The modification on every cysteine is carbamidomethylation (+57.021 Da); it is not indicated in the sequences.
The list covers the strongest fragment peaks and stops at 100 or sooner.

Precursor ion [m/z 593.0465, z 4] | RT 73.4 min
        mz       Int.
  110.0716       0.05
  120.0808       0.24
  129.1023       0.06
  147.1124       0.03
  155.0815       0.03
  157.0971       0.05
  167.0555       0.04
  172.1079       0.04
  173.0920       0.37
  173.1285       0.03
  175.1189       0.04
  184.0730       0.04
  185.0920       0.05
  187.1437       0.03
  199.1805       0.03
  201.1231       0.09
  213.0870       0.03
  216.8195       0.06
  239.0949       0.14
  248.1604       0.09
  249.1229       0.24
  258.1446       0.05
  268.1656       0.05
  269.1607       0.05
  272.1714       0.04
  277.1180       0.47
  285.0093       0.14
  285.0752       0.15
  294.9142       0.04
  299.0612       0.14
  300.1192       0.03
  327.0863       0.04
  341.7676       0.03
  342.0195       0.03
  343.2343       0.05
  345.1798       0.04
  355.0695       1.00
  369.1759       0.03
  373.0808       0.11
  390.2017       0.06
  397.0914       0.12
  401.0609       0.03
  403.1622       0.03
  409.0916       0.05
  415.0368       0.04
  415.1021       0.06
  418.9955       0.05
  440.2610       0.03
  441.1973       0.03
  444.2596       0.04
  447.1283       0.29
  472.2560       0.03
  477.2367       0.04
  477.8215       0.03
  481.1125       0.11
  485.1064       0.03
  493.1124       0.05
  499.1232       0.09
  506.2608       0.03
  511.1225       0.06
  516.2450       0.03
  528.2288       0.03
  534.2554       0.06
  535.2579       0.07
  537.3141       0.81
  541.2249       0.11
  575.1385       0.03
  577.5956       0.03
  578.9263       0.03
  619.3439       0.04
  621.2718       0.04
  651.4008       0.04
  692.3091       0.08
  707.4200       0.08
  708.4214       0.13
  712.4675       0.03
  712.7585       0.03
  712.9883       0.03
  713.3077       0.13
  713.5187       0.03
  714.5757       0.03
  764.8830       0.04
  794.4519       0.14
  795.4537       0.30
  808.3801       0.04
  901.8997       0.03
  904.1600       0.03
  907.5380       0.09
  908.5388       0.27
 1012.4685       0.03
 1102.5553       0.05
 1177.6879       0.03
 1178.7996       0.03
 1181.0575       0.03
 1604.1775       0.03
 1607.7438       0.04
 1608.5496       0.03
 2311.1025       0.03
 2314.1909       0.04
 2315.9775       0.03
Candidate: SPDLDAK(+114.04)AAFHPSLLAEEDTK - 0.90
Modifications: a diglycine remnant of ubiquitin on K7
Calculated monoisotopic mass: 2368.1547 Da
Precursor error: +0.9 ppm
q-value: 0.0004
Precursor neutral mass: 2368.157 Da
Residues the ladder does not order: S1-P2, L4-D5, A6-K7, A8-H11, P12-L15, E17-D19
Assignments:
147.1124 → y1
248.1604 → y2
621.2718 → y5
692.3091 → y6
1102.5553 → y10
764.8830 → y14²⁺
185.0920 → b2
300.1192 → b3
528.2288 → b5
129.1023 → y1-H2O
345.1798 → y3-H2O
173.0920 → y3-H2O²⁺
157.0971 → a2
110.0716 → immonium H
120.0808 → immonium F

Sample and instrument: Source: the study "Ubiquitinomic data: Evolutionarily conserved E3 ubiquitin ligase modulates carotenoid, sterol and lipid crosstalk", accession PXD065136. Sample origin: Phaffia rhodozyma. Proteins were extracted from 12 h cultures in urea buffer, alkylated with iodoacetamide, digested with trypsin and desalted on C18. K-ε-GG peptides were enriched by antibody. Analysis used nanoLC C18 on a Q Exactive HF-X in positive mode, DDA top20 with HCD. Sample conditions: strain: CBS 6938; material: cells; time: 12 h culture; extract: K-ε-GG ubiquitin remnant peptide enrichment. The digest was prepared with trypsin. For these measurements the instrument was Q Exactive HF-X and fragmentation was done by HCD.